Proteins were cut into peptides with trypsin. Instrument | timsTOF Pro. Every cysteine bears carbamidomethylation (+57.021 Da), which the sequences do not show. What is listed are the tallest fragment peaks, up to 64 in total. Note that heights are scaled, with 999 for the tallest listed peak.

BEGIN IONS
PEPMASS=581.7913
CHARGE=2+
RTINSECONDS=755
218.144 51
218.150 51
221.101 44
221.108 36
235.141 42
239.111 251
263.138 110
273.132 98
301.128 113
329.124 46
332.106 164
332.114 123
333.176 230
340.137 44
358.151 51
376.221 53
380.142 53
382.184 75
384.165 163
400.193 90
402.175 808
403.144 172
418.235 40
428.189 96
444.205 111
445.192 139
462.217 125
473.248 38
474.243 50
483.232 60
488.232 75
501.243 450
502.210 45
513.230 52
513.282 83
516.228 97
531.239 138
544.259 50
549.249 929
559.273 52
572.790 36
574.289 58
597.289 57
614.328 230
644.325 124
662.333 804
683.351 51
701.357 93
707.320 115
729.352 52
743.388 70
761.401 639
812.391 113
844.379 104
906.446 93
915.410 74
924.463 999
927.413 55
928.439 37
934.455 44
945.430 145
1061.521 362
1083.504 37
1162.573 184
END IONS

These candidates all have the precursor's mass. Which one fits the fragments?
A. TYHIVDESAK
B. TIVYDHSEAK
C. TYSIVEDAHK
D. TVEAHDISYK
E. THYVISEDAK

E.

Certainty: 99%
Peak identities: y8 = 924.463, y5 = 549.249, b3 = 402.175, y6 = 662.333, y7 = 761.401, b4 = 501.243, y9 = 1061.521, b2 = 239.111, y3 = 333.176, b5 = 614.328, parent = 1162.573, int. SEDA = 403.144, int. SED = 332.106, b3-H2O = 384.165, b8 = 945.430, y4-NH3 = 445.192, y5-H2O = 531.239, y4 = 462.217, y6-H2O = 644.325, b7-H2O = 812.391, int. HY = 301.128, y4-H2O = 444.205, int. YV = 263.138, int. HY-CO = 273.132, b6 = 701.357, y8-H2O = 906.446, int. HYV = 400.193, int. HYVI = 513.282, y7-H2O = 743.388, b4-H2O = 483.232, b8-H2O = 927.413, int. YVI = 376.221, y2 = 218.150, b6-H2O = 683.351, b2-H2O = 221.101, int. YV-CO = 235.141, a4 = 473.248